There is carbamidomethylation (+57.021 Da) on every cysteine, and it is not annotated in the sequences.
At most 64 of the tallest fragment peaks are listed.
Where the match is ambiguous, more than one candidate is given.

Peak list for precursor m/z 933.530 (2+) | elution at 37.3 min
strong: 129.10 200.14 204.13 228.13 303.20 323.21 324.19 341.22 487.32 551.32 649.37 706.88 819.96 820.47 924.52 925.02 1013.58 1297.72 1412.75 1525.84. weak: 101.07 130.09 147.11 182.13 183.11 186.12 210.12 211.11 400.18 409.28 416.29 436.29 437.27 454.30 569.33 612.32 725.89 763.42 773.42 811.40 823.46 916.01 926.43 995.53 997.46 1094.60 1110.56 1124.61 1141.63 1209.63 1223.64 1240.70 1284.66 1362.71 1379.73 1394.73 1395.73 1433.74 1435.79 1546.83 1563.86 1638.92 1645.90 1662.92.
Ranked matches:
1. QVLLN[Deamidated]GVQPSRADALVGK (confidence 99%)
Modifications: deamidation on N5 | Elemental formula: C81H140N24O26 | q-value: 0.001 | Organism: Bos taurus | Precursor neutral mass: 1865.045 Da | Order taken from the database: Q1-V2, P9-D13
Fragment assignments: a1 101.07, y1-H2O 129.10, y1-NH3 130.09, y1 147.11, y2-H2O 186.12, a2 200.14, y2 204.13, b2-H2O 210.12, b2-NH3 211.11, b2 228.13, y3 303.20, b3-H2O 323.21, b3-NH3 324.19, b3 341.22, internal N[Deamidated]GVQ 400.18, y4 416.29, b4-H2O 436.29, b4-NH3 437.27, b4 454.30, y5 487.32, b5-H2O 551.32, b5 569.33, y13^2+ 649.37, y14^2+ 706.88, b14^2+ 725.89, y15^2+ 763.42, b15-H2O^2+ 773.42, y16^2+ 819.96, y16^2+ isotope 820.47, parent-H2O^2+ 924.52, parent-NH3^2+ 925.02, y10 1013.58, y11-NH3 1124.61, y11 1141.63, y12 1240.70, y13 1297.72, b13-NH3 1362.71, b13 1379.73, y14-H2O 1394.73, y14-NH3 1395.73, y14 1412.75, b14-NH3 1433.74, y15 1525.84, b15-NH3 1546.83, b15 1563.86, y16 1638.92, b16-NH3 1645.90, b16 1662.92

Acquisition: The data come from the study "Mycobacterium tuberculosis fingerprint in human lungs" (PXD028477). Species listed for the study: Homo sapiens and Mycobacterium tuberculosis H37Rv. The sample: material: exhaled breath condensate; extract: total protein, trypsin digest. Digestion enzyme: trypsin. The peptides were measured on Q Exactive HF-X.